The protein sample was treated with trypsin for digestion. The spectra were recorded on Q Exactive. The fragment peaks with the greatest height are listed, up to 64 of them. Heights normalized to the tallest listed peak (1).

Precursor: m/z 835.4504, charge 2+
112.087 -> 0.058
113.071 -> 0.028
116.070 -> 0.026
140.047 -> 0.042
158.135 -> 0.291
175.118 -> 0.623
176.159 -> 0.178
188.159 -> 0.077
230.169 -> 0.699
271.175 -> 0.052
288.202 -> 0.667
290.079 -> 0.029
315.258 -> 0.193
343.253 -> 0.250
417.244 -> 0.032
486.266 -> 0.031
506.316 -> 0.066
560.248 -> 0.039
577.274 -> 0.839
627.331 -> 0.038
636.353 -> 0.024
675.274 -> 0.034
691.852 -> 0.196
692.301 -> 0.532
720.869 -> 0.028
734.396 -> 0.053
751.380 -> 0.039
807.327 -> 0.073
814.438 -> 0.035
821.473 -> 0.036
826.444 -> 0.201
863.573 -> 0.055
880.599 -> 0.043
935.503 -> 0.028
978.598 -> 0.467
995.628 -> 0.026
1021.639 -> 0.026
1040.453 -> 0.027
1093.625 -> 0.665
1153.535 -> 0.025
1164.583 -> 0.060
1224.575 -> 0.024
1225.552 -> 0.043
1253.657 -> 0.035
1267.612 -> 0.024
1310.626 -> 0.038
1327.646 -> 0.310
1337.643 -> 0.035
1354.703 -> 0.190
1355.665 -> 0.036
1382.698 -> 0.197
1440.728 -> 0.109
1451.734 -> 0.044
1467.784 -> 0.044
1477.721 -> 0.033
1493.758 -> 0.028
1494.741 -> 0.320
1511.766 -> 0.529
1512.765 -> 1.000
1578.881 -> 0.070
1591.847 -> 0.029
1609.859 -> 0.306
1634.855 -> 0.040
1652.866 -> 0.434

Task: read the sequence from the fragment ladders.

Precursor (2+) at m/z 835.4504: neutral mass 1668.886 Da.

Starting from water plus a proton (19.018), the y series reads from the C-terminus:
y1 175.118: +156.100 = R
y2 288.202: +113.084 = L/I
y3 417.244: +129.042 = E
y4 577.274: +160.030 = C(+57.02)
y5 692.301: +115.027 = D
y6 807.327: +115.026 = D
y7 1164.583: +357.256 = K(+229.16)
y8 1327.646: +163.063 = Y
Whole peptide (MH+) minus the last y ion: 342.25 = L/I with the terminal +229.16

b series from the N-terminal end, starting value H+ (1.007):
b1 343.253: +342.246 = L/I with the terminal +229.16
b2 506.316: +163.063 = Y
b3 863.573: +357.257 = K(+229.16)
b4 978.598: +115.025 = D
b5 1093.625: +115.027 = D
b6 1253.657: +160.032 = C(+57.02)
b7 1382.698: +129.041 = E
From the final b ion to the full peptide (MH+, water subtracted): 269.18 = possibly L/I + R (order not shown)

[+229.1629]-IYK[+229.1629]DDC[+57.0215]ELR matches; calculated mass 1668.891 Da. These steps cannot tell L from I.

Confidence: very strong, 99%
Matched peaks: 577.274 [y4], 230.169 [tag ion], 288.202 [y2], 1093.625 [b5], 175.118 [y1], 692.301 [y5], 978.598 [b4], 1327.646 [y8], 343.253 [b1], 826.444 [p-H2O^2], 1382.698 [b7], 691.852 [b7^2], 315.258 [a1], 1354.703 [a7], 807.327 [y6], 506.316 [b2], 1164.583 [y7], 112.087 [imm. R-NH3], 863.573 [b3], 271.175 [y2-NH3], 751.380 [internal YK[+229.1629]DD], 560.248 [y4-NH3], 1310.626 [y8-NH3], 627.331 [b6^2], 1253.657 [b6], 675.274 [y5-NH3], 417.244 [y3], 290.079 [internal C[+57.0215]E], 636.353 [internal YK[+229.1629]D]